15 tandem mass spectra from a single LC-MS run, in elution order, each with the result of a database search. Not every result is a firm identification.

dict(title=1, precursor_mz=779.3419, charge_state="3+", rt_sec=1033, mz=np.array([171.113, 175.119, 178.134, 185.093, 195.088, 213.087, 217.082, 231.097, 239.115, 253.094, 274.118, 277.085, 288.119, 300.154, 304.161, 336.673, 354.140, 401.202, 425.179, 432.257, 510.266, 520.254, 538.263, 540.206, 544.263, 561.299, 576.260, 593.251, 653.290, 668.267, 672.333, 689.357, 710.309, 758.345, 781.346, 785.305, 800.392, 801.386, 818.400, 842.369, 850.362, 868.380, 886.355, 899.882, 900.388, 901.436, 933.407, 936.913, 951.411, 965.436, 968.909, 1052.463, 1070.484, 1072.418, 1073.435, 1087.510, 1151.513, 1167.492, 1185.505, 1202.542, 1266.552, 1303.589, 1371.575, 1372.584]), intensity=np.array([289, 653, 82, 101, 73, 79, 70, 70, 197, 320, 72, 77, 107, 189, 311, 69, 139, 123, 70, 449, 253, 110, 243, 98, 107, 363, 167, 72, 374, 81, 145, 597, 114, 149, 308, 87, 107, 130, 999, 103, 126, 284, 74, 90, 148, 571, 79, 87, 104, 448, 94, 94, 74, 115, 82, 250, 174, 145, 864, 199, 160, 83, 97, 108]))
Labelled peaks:
y1+ +R 175.12
y2+ +E 304.16
y3+ +K 432.26
y4+ +E 561.30
y5+ +Q 689.36
y6+ +E 818.40
y7+ +M(+15.99) 965.44
y8+ +W 1151.51
y8++ 576.26
y9+ +D 1266.55
y14++ 842.37
y15++ +D 899.88
b2+ +LG 171.11
b3+ +E 300.15
b4+ +T 401.20
b5+ +H 538.26
b6+ +D 653.29
b7+ +G 710.31
b8+ +A 781.35
b9+ +S 868.38
b11+ +TT 1070.48
b12+ +D 1185.51
b12++ 593.25
b13+ +W 1371.58
y5-NH3+ 672.33
y5-NH3++ 336.67
y6-H2O+ 800.39
y7-CH4SO+ 901.44
y8-CH4SO+ 1087.51
y8-CH4SO++ 544.26
y9-CH4SO+ 1202.54
y10-CH4SO+ 1303.59
b5-H2O+ 520.25
b9-H2O+ 850.36
b10-H2O+ 951.41
b11-H2O+ 1052.46
b12-H2O+ 1167.49
a5+ 510.27
internal ET-H2O 213.09
internal TD 217.08
internal ET 231.10
internal TH 239.12
internal HD 253.09
internal M(+15.99)E 277.09
internal GET 288.12
internal THD 354.14
internal GETH 425.18
y15++ iso1 900.39
b13+ iso1 1372.58
Interpretation: LGETHDGASTTDWM(+15.99)EQEKER - near certain
Modified residues: oxidation on M14
Source protein: Elongation factor G (fusA, A0A4Y4B0X9)

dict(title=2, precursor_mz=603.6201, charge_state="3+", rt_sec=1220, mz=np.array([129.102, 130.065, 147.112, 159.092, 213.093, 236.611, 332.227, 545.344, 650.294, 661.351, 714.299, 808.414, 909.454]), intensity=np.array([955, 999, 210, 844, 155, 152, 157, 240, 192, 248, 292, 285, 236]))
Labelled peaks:
y1+ +K 147.11
y3+ +GK 332.23
y6+ +DVD 661.35
y7+ +F 808.41
y8+ +T 909.45
b6+ 714.30
y1-H2O+ 129.10
b6-CH4SO+ 650.29
imm W 159.09
Interpretation: RHM(+15.99)GTDWTFDVDGKK - very likely
Modified residues: oxidation on M3
Source protein: Chaperone protein DnaK (dnaK_2, A0A4Y4B644)

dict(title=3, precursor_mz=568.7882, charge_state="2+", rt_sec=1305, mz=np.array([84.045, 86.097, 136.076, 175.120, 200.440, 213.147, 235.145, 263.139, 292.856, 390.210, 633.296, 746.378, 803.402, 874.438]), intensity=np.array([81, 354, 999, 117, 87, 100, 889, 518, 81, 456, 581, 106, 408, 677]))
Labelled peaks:
y1+ +R 175.12
y4+ +GSA 390.21
y7+ +GAD 633.30
y8+ +L 746.38
y9+ +G 803.40
y10+ +A 874.44
b2+ +VY 263.14
a2+ 235.15
imm L/I 86.10
imm Y 136.08
Interpretation: VYAGLGADGSAR - near certain
Modified residues: none

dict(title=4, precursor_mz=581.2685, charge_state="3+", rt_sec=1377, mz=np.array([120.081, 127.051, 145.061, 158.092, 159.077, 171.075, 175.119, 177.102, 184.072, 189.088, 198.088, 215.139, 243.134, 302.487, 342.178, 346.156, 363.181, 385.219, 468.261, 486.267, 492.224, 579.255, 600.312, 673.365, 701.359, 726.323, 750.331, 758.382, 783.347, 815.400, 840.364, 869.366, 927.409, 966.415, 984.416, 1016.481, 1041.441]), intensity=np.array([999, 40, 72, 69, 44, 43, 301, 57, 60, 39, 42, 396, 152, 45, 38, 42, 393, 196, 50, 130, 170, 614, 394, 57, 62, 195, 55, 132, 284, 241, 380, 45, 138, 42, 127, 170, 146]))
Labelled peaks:
y1+ +R 175.12
y3+ +GM 363.18
y4+ +E 492.22
y5+ +S 579.26
y6+ +F 726.32
y7+ +G 783.35
y8+ +G 840.36
y9+ +S 927.41
y10+ +G 984.42
y11+ +G 1041.44
b3+ +RLD 385.22
b4+ +T 486.27
b5+ +N 600.31
b6+ +T 701.36
b7+ +G 758.38
b8+ +G 815.40
b11+ +SGG 1016.48
y1-NH3+ 158.09
y3-NH3+ 346.16
y10-H2O+ 966.42
b4-H2O+ 468.26
b6-H2O++ 342.18
a6+ 673.37
internal GS-H2O 127.05
internal GS 145.06
internal TG 159.08
imm F 120.08
Interpretation: RLDTNTGGSGGFSEGMR - near certain
Modified residues: none

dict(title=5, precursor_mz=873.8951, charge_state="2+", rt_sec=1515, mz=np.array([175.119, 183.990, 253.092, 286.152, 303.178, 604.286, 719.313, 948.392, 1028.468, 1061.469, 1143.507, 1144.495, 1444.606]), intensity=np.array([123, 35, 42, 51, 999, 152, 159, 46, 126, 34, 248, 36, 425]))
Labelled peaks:
y1+ +R 175.12
y2+ +Q 303.18
y4+ +WD 604.29
y5+ +D 719.31
y8+ +GGD 948.39
y9+ +L 1061.47
b12+ 1143.51
b14+ +WD 1444.61
y2-NH3+ 286.15
Interpretation: ATAGDNRLGGDDWDQR - very likely
Modified residues: none
Source protein: Chaperone protein DnaK (dnaK, A0A147F7I9)

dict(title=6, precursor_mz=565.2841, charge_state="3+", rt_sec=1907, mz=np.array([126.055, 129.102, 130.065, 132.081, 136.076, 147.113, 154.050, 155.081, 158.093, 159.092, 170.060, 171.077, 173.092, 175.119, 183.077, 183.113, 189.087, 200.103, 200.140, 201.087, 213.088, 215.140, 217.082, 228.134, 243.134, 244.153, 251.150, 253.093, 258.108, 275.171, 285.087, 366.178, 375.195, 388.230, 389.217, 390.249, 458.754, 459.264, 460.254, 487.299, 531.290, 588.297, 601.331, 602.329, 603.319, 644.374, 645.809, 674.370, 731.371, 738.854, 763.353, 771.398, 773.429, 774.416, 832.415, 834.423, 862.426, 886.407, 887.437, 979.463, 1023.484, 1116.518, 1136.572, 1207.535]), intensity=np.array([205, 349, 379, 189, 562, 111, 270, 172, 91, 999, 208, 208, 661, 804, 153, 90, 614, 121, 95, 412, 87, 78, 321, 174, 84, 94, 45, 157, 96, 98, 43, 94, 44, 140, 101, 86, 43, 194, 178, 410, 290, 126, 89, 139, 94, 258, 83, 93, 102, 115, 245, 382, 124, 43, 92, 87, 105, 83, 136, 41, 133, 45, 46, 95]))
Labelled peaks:
y1+ +R 175.12
y3+ +KS 390.25
y4+ +P 487.30
y4++ 244.15
y5+ +D 602.33
y6+ +E 731.37
y7+ +T 832.42
b6+ 763.35
b7+ +V 862.43
b10+ +TED 1207.54
y1-NH3+ 158.09
a7+ 834.42
imm W 159.09
Interpretation: DRFWTGVTEDPKSR - near certain
Modified residues: none
Source protein: Isoleucine--tRNA ligase (ileS, A0ACD4BAE7)

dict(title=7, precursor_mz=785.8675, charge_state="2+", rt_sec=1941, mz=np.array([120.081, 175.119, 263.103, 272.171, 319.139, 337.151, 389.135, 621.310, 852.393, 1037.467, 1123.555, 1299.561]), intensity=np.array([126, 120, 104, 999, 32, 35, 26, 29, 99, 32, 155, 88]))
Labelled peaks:
y1+ +R 175.12
y2+ +P 272.17
y5+ +HPD 621.31
y9+ 1123.56
b2+ +FD 263.10
b11+ 1299.56
imm F 120.08
Interpretation: FDGQPLYEHPDPR - very likely
Modified residues: none
Source protein: 1,4-alpha-glucan branching protein GlgB (glgB, A0ACD4B1G8)

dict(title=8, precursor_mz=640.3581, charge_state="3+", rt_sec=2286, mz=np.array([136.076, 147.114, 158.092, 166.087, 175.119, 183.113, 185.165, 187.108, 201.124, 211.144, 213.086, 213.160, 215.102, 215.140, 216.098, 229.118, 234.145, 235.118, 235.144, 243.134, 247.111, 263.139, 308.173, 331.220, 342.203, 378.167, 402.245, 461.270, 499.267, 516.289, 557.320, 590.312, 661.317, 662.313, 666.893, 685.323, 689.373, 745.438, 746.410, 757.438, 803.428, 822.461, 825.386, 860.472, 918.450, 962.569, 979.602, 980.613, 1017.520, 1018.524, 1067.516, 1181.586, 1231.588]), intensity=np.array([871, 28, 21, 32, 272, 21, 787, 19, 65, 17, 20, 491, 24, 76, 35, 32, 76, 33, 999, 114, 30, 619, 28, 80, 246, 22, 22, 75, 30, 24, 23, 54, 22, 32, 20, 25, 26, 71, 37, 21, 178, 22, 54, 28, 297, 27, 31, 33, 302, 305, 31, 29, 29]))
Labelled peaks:
y1+ +R 175.12
y2+ +R 331.22
y4+ +PE 557.32
y8+ 979.60
b2+ +VL 213.16
b3+ +E 342.20
y1-NH3+ 158.09
y8-NH3+ 962.57
a2+ 185.17
internal AGS 216.10
y8+ iso1 980.61
Interpretation: VLEVM(+15.99)AGSHPIVLPERR - very likely
Modified residues: oxidation on M5
Another precursor seems to contribute: VYVDGGVENLSK (2+, m/z 640.33): y1+ 147.11, y2+ 234.15, b2+ 263.14, y4+ 461.27, y5+ 590.31, y8+ 803.43, y9+ 918.45, y10+ 1017.52

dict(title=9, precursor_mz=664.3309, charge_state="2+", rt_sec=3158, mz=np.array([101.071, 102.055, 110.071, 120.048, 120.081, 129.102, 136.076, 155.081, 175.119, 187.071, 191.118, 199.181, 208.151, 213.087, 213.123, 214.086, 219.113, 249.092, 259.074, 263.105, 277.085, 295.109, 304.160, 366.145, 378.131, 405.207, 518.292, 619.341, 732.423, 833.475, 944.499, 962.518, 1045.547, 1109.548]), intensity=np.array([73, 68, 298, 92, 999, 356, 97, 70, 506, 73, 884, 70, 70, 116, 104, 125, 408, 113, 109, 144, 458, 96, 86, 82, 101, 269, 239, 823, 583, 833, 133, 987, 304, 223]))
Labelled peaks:
y1+ +R 175.12
y2+ +E 304.16
y3+ +T 405.21
y4+ +L 518.29
y5+ +T 619.34
y6+ +L 732.42
y7+ +T 833.48
y8+ +E 962.52
y9+ +M(+15.99) 1109.55
b2+ +AF 219.11
b3+ +M(+15.99) 366.15
y8-H2O+ 944.50
y9-CH4SO+ 1045.55
a2+ 191.12
internal M(+15.99)E-CO 249.09
internal M(+15.99)E-H2O 259.07
internal M(+15.99)E 277.09
internal FM(+15.99) 295.11
internal M(+15.99)ET 378.13
imm E 102.06
imm F 120.08
Interpretation: AFM(+15.99)ETLTLTER - near certain
Modified residues: oxidation on M3

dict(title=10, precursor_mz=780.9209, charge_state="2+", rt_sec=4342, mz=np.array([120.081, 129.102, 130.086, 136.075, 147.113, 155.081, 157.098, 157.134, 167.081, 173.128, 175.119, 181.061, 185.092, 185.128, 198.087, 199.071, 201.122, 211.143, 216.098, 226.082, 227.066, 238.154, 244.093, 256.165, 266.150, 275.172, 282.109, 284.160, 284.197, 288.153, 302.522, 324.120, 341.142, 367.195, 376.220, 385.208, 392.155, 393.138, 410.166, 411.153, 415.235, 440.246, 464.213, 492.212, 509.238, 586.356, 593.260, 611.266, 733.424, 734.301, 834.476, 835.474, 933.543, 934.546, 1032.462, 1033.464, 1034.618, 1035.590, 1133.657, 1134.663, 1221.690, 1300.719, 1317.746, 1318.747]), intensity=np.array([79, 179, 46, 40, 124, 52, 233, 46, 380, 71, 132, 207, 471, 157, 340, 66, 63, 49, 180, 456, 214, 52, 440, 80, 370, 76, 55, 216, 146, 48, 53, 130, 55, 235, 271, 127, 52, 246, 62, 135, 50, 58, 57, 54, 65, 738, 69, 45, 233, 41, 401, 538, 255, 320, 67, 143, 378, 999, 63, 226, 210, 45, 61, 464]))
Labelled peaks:
y1+ +K 147.11
y3+ +GA 275.17
y4+ +T 376.22
y6+ +PL 586.36
y7+ +F 733.42
y8+ +T 834.48
y9+ +V 933.54
y11+ +VT 1133.66
y13+ +PS 1317.75
b2+ +QD 244.09
b3+ +P 341.14
y1-H2O+ 129.10
y1-NH3+ 130.09
y2-NH3+ 201.12
y13-NH3+ 1300.72
b2-H2O+ 226.08
b2-NH3+ 227.07
b3-NH3+ 324.12
b4-H2O+ 410.17
b4-NH3+ 411.15
b5-H2O+ 509.24
b6-NH3+ 611.27
a2+ 216.10
internal PSV-H2O 266.15
internal PSV 284.16
internal SVT 288.15
internal PSVT 385.21
imm F 120.08
Interpretation: QDPSVTVTFPLTGAK - near certain
Modified residues: none
Source protein: Isoleucine--tRNA ligase (ileS, A0A4Y4B5N8)

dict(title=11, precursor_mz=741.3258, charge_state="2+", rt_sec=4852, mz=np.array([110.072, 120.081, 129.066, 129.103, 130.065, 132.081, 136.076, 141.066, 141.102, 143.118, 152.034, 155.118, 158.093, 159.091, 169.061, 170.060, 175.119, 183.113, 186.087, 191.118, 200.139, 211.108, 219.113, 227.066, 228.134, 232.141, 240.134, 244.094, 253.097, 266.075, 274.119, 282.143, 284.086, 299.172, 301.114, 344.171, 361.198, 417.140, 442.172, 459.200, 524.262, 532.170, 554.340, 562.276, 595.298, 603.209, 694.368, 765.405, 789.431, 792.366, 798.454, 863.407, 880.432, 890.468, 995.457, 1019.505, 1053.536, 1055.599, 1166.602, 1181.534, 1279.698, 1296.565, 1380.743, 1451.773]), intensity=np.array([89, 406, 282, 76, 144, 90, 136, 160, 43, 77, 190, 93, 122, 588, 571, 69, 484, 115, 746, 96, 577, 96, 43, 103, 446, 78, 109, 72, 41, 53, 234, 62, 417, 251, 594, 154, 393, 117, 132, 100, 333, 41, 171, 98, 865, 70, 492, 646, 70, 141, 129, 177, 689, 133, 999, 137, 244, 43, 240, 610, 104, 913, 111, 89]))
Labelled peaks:
y1+ +R 175.12
y2+ +W 361.20
y3+ +Y 524.26
y4+ +A 595.30
y5+ +V 694.37
y6+ +A 765.41
y7+ +D 880.43
y8+ +D 995.46
y9+ +W 1181.53
y10+ +D 1296.57
b2+ +GQ 186.09
b3+ +D 301.11
y2-NH3+ 344.17
y7-NH3+ 863.41
b2-NH3+ 169.06
b3-NH3+ 284.09
a2+ 158.09
internal QD 244.09
internal DWD 417.14
internal DWDD 532.17
imm Y 136.08
imm W 159.09
Interpretation: GQDWDDAVAYWR - near certain
Modified residues: none
Source protein: 3-isopropylmalate dehydratase large subunit (leuC, A0A4Y3QT08)
Another precursor seems to contribute: NLAVGSDIATLIYTSGSTGRPK (3+, m/z 741.07): b2+ 228.13, b3+ 299.17, y9+ 890.47, y10+ 1053.54, y12+ 1279.70, y13+ 1380.74

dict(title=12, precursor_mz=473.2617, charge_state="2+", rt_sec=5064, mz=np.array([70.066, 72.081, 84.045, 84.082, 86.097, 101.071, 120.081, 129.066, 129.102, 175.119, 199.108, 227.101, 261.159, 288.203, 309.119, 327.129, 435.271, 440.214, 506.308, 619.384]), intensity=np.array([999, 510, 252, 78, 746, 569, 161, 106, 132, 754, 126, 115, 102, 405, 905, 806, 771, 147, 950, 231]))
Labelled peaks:
y1+ +R 175.12
y2+ +L 288.20
y3+ +F 435.27
y4+ +A 506.31
b3+ +(-17.03)-QSQ 327.13
b4+ +L 440.21
b3-H2O+ 309.12
a1+ 84.05
internal FL 261.16
imm L/I 86.10
imm Q 101.07
imm F 120.08
Interpretation: (-17.03)-QSQLAFLR - near certain
Modified residues: cyclisation to pyroglutamate on the N-terminus
Source protein: Valine--tRNA ligase (valS, A0AAD3X5E4)

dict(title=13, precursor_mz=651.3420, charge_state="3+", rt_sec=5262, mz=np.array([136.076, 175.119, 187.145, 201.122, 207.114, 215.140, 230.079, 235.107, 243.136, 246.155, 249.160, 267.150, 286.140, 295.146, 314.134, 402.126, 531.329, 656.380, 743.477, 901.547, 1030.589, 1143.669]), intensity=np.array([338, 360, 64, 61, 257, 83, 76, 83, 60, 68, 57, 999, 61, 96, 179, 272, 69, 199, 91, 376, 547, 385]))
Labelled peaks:
y1+ +R 175.12
y4+ +KID 531.33
y6+ +IV 743.48
y8+ +GT 901.55
y9+ +E 1030.59
y10+ +I 1143.67
b2+ +FF 295.15
a2+ 267.15
internal TI-CO 187.15
internal TI 215.14
internal ND 230.08
internal IE 243.14
internal GDI 286.14
internal NDGD 402.13
Interpretation: FFNDGDIIEGTIVKIDR - very likely
Modified residues: none
Source protein: 30S ribosomal protein S1 (rpsA, A0ACD4B9M4)

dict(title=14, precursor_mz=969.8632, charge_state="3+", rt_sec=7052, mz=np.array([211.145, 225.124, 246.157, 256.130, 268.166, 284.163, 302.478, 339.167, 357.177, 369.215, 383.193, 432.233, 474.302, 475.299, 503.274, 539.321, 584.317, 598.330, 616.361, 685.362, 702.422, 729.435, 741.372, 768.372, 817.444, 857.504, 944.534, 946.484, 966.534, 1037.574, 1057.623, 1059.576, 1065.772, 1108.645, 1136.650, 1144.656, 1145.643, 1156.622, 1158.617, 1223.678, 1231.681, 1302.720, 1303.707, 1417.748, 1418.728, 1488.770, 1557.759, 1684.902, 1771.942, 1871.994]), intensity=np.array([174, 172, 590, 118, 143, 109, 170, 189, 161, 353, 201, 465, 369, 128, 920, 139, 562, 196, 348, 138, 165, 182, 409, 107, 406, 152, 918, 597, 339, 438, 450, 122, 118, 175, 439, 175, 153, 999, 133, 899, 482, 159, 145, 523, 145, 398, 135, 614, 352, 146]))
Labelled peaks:
y2+ +AR 246.16
y3+ +W 432.23
y4+ +A 503.27
y5+ +I 616.36
y6+ +L 729.44
y7+ +Q 857.50
y8+ +S 944.53
y9+ +I 1057.62
y10+ +S 1144.66
y11+ +S 1231.68
y12+ +A 1302.72
y13+ +D 1417.75
y14+ +A 1488.77
y16+ +PV 1684.90
y17+ +S 1771.94
b5+ 598.33
b6+ +S 685.36
b9+ +PLA 966.53
b10+ +A 1037.57
b11+ +V 1136.65
b12+ +S 1223.68
b7-NH3++ 383.19
b13-NH3+ 1303.71
a11+ 1108.65
internal PL 211.15
internal PVA 268.17
internal VSP 284.16
internal VADA 357.18
internal SPLA 369.22
internal PLAAVS 539.32
Interpretation: QRDVVSPLAAVSPVADASSISQLIAWAR - near certain
Modified residues: none

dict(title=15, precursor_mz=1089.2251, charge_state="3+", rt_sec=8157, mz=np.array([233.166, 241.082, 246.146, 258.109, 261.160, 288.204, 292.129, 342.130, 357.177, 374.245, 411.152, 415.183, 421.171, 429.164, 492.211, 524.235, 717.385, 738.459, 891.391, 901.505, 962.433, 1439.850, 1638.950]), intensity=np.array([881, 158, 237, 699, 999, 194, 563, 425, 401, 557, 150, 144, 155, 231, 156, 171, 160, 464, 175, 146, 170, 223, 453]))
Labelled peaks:
y3+ +VGA 246.15
b2+ +FI 261.16
b3+ +L 374.25
b6+ +LDD 717.39
b8+ +IA 901.51
b13+ 1439.85
b15+ +QA 1638.95
y4-H2O+ 357.18
a2+ 233.17
internal QE 258.11
internal YQ 292.13
internal PDE 342.13
internal DDIA 415.18
internal YQE 421.17
internal PDES 429.16
internal AYQE 492.21
Interpretation: FILLDDIAKPTVLQAPDESLMFAAYQEVGA - toss-up

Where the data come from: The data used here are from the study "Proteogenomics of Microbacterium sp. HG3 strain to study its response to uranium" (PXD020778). The sample was taken from Microbacterium sp. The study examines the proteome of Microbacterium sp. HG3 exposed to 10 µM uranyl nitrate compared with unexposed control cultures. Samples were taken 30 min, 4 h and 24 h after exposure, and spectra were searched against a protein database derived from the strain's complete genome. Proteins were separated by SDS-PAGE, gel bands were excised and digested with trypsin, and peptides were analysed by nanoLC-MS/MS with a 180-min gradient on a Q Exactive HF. Sample details: strain: HG3. Digestion was done with trypsin. Measurements were performed with Q Exactive HF as the instrument.